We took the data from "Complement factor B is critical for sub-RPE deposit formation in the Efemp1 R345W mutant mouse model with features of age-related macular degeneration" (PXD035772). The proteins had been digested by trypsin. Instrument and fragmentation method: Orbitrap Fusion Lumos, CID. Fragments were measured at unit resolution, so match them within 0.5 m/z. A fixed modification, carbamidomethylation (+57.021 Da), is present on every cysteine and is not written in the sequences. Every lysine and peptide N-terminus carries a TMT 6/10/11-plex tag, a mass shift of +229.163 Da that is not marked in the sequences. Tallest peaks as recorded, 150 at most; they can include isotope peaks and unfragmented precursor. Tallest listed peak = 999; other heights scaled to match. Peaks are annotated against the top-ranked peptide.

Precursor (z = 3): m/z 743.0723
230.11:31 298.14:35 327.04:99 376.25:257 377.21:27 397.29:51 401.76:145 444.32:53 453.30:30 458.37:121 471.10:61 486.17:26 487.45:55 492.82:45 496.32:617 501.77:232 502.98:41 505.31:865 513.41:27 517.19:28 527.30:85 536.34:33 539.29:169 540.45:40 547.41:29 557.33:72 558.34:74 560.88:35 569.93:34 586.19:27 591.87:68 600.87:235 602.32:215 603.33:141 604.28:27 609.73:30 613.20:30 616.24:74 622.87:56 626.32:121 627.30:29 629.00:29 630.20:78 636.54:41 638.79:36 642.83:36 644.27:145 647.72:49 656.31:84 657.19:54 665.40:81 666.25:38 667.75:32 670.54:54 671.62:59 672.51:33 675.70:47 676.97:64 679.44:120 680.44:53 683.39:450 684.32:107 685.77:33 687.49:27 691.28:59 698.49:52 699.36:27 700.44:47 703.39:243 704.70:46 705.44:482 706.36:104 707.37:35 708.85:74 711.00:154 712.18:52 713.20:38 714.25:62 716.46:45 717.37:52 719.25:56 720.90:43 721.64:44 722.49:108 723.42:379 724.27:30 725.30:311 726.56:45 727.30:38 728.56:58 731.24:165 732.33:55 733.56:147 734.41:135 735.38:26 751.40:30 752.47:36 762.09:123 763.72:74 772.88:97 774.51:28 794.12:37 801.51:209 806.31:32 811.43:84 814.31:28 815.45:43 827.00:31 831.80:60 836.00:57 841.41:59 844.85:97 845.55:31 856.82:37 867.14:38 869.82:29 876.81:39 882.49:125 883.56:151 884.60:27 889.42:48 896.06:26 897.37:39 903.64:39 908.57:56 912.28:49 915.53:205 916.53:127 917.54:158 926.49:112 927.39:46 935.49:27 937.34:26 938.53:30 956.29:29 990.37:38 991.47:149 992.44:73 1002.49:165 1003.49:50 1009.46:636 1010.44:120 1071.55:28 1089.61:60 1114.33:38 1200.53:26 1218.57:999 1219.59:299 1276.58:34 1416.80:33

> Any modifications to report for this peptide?
No, none to report.

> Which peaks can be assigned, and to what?
y1 +K 376.25, y2 +Y 539.29, y3 +S 626.32, y4 +G 683.39, y5 +Q 811.43, y7 +PT 1009.46, y7++ 505.31, y12++ 762.09, y15++ +LSF 935.49, b3 +QLS 558.34, b4 +F 705.44, b5++ +P 401.76, b6 +L 915.53, b6++ 458.37, b7 +S 1002.49, b7++ 501.77, b8 +S 1089.61, b9 +E 1218.57, b11 +PT 1416.80, b12++ +Q 772.88, b13++ +G 801.51, b14++ +S 844.85, y4-H2O 665.40, y7-H2O 991.47, b2-H2O 453.30, b9-H2O++ 600.87, b15-H2O++ 917.54, b15++ or y15-H2O++ 926.49, y1 iso1 377.21, y2 iso1 540.45, y3 iso1 627.30, y4-H2O iso1 666.25, y4 iso1 684.32, b4 iso1 706.36, b6 iso1 916.53, b7 iso1 1003.49, y7 iso1 1010.44, b9 iso1 1219.59

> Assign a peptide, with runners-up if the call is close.
QLSFPLSSEPTQGSYK
Certainty: firm
Alternatives: none in contention

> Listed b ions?
b3, b4, b5, b6, b7, b8, b9, b11, b12, b13 and b14.

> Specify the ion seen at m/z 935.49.
m/z 935.49 is y15++: the last 15 residues (LSFPLSSEPTQGSYK), charge 2+.

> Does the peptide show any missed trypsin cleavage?
Missed sites: 0.

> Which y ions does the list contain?
y1, y2, y3, y4, y5, y7, y12 and y15.